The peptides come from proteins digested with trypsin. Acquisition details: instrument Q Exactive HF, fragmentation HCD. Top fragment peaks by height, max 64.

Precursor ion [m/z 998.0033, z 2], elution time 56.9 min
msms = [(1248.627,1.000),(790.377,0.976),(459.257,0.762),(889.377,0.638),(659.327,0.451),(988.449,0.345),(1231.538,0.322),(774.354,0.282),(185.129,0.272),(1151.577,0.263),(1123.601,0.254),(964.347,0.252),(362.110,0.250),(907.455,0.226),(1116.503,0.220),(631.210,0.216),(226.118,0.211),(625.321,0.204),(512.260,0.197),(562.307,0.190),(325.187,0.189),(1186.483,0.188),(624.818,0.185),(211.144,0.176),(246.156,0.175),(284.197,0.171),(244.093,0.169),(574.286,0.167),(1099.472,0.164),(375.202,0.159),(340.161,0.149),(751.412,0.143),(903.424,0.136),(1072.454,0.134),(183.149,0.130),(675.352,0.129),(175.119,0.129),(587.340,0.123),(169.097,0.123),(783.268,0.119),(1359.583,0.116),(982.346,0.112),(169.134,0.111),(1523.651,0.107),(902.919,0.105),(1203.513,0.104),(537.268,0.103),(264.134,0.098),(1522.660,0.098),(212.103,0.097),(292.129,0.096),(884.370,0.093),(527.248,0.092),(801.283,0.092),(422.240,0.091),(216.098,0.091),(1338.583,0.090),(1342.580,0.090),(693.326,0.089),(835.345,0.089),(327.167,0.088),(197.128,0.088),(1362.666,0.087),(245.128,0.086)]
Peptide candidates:
  IAVFDSNPPFGYIDPQSK (probable)
Mods: none | Elemental formula: C93H135N21O28 | Intensity explained: 30% | Backbone bonds with an ion: 8 of 17 | Observed mass: 1993.992 Da | Order taken from the database: I1-A2, F4-S6, P9-F10, G11-I13, P15-K18
Fragment ions:
mz,ion
459.257,y4
574.286,y5
907.455,y8
1151.577,y10
1248.627,y11
624.818,y11 2+
1362.666,y12
185.129,b2
284.197,b3
774.354,y14-NH3 2+
675.352,int(PPFGYI)
693.326,int(PFGYID)
625.321,y11 2+ isotope